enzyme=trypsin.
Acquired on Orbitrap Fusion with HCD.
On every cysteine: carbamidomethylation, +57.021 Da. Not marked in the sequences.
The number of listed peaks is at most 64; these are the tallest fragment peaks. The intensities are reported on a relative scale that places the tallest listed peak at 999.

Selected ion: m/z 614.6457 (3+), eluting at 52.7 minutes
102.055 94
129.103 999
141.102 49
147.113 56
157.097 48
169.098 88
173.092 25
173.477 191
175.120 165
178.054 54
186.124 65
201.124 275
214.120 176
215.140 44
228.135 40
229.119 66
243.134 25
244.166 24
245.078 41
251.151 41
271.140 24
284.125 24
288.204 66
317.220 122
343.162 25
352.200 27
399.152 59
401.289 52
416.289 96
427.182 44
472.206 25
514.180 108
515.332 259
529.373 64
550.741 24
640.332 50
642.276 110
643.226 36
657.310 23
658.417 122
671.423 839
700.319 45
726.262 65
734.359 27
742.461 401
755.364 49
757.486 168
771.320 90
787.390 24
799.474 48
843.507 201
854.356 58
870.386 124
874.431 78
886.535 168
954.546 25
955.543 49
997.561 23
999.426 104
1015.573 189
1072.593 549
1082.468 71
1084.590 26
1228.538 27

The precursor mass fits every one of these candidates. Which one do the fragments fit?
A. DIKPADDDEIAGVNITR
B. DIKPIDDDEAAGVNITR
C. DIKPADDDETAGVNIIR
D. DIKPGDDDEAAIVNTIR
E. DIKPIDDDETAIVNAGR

Result: C, DIKPADDDETAGVNIIR.

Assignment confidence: 0.99
Fragment ions: E immonium (102.055) | y1 (175.120) | a2 (201.124) | int AGV (228.135) | b2 (229.119) | int GVN (271.140) | int PAD (284.125) | y2 (288.204) | int PADD (399.152) | y3 (401.289) | b8-NH3++ (427.182) | int PADDD (514.180) | y4 (515.332) | b10++ (550.741) | b6 (640.332) | int PADDDE (643.226) | y6 (671.423) | y14-H2O++ (734.359) | y7 (742.461) | b7 (755.364) | y8 (843.507) | b8 (870.386) | y9-H2O (954.546) | b9 (999.426) | b10-H2O (1082.468) | b12 (1228.538)